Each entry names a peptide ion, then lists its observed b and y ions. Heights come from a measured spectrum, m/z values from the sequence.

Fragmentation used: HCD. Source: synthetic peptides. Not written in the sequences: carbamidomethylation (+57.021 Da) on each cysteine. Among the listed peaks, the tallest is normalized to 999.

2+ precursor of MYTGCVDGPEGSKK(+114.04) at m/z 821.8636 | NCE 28
261.156 <260> "y1"
295.111 <380> "b2"
389.251 <160> "y2"
396.159 <200> "b3"
453.180 <30> "b4"
476.283 <110> "y3"
533.304 <340> "y4"
595.777 <80> "y10²⁺"
613.211 <90> "b5"
624.288 <90> "y11²⁺"
662.347 <30> "y5"
674.812 <549> "y12²⁺"
712.279 <90> "b6"
756.343 <260> "y13²⁺"
759.400 <360> "y6"
816.421 <999> "y7"
827.306 <190> "b7"
884.328 <30> "b8"
931.448 <989> "y8"
1030.516 <410> "y9"
1110.423 <60> "b10"
1190.547 <200> "y10"
1247.568 <509> "y11"
1348.616 <490> "y12"
1382.572 <40> "b13"
1511.679 <40> "y13"

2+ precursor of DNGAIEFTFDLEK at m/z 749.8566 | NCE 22
147.113 <50> "y1"
230.077 <150> "b2"
276.155 <50> "y2"
287.099 <330> "b3"
358.136 <579> "b4"
389.239 <50> "y3"
471.220 <230> "b5"
504.266 <70> "y4"
571.292 <40> "y9²⁺"
600.262 <90> "b6"
635.322 <40> "y11²⁺"
651.335 <120> "y5"
692.343 <10> "y12²⁺"
747.331 <30> "b7"
752.383 <240> "y6"
848.378 <30> "b8"
899.451 <470> "y7"
995.447 <20> "b9"
1028.494 <999> "y8"
1110.474 <10> "b10"
1141.578 <699> "y9"
1212.615 <110> "y10"
1223.558 <20> "b11"
1269.636 <160> "y11"
1352.600 <20> "b12"

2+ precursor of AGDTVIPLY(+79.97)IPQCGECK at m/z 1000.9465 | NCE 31
147.113 <20> "y1"
244.093 <40> "b3"
307.143 <30> "y2"
345.140 <150> "b4"
444.209 <430> "b5"
493.208 <20> "y4"
557.293 <380> "b6"
653.238 <120> "y5"
722.804 <190> "y11²⁺"
779.346 <70> "y12²⁺"
878.349 <999> "y7"
991.434 <140> "y8"
1234.463 <90> "y9"
1444.600 <709> "y11"
1557.684 <70> "y12"

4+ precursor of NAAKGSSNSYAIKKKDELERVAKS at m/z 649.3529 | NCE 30
106.050 <250> "y1"
186.087 <500> "b2"
234.145 <125> "y2"
257.124 <250> "b3"
409.194 <125> "b9²⁺"
466.264 <125> "y8²⁺"
515.310 <125> "y13³⁺"
538.989 <250> "y14³⁺"
587.825 <125> "y10²⁺"
651.872 <250> "y11²⁺"
689.394 <250> "y6"
715.920 <250> "y12²⁺"
718.390 <125> "y19³⁺"
737.397 <999> "y20³⁺"
772.462 <250> "y13²⁺"
780.096 <749> "y21³⁺"
787.756 <125> "b22³⁺"
803.775 <375> "y22³⁺"
807.981 <624> "y14²⁺"
817.380 <250> "b9"
830.454 <375> "b23³⁺"
832.442 <125> "b16²⁺"
889.512 <250> "y15²⁺"

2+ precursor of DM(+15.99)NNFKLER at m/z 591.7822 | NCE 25
175.119 <350> "y1"
263.070 <559> "b2"
304.162 <350> "y2"
377.113 <260> "b3"
403.730 <30> "y6²⁺"
417.246 <569> "y3"
460.751 <100> "y7²⁺"
534.269 <390> "y8²⁺"
766.319 <120> "b6"
806.452 <440> "y6"
879.403 <90> "b7"
920.495 <999> "y7"
1008.445 <90> "b8"

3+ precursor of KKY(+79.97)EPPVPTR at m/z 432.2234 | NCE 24
175.119 <30> "y1"
187.113 <90> "y3²⁺"
276.167 <10> "y2"
285.174 <30> "y5²⁺"
315.138 <40> "b4²⁺"
333.700 <250> "y6²⁺"
363.665 <250> "b5²⁺"
373.219 <999> "y3"
412.191 <350> "b6²⁺"
461.725 <529> "b7²⁺"
472.288 <100> "y4"
569.341 <270> "y5"
629.269 <130> "b4"
666.393 <60> "y6"
726.322 <40> "b5"
922.443 <30> "b7"